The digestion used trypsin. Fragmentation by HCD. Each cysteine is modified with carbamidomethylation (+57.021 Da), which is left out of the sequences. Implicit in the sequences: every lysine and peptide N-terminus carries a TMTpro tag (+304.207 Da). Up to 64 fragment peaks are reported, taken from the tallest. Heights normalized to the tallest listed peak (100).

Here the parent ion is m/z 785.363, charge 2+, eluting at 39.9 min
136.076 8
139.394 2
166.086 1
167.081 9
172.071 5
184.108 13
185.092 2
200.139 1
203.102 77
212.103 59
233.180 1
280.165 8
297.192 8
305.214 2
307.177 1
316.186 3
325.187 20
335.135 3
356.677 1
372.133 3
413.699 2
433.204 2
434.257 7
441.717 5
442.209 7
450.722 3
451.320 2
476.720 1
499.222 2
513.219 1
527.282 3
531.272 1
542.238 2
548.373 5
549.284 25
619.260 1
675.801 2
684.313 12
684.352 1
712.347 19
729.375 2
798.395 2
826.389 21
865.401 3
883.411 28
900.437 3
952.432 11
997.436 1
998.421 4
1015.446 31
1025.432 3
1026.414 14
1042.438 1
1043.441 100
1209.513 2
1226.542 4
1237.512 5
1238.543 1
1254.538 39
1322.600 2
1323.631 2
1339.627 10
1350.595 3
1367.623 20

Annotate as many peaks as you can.
203.10: y2 +PS | 316.19: y3 +I | 527.28: y5 +PN | 434.26: b1 +E | 549.28: b2 +D | 712.35: b3 +Y | 826.39: b4 +N | 883.41: b5 +G | 1043.44: b6 +C | 1254.54: b8 +PN | 1367.62: b9 +I | 185.09: y2-18 | 531.27: b2-18 | 865.40: b5-18 | 1025.43: b6-18 | 1026.41: b6-17 | 1237.51: b8-17 | 1350.60: b9-17 | 684.35: a3 | 798.40: a4 | 1015.45: a6 | 1226.54: a8 | 1339.63: a9 | 172.07: internal NG | 184.11: internal PN-28 | 212.10: internal PN | 325.19: internal PNI | 335.14: internal YNG | 372.13: internal CPN | 136.08: imm. Y | 305.21: tag ion

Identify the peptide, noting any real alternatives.
EDYNGCPNIPS (near certain, 99%)

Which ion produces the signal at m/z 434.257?
m/z 434.257, ion b1, the first residue (E), charge 1+.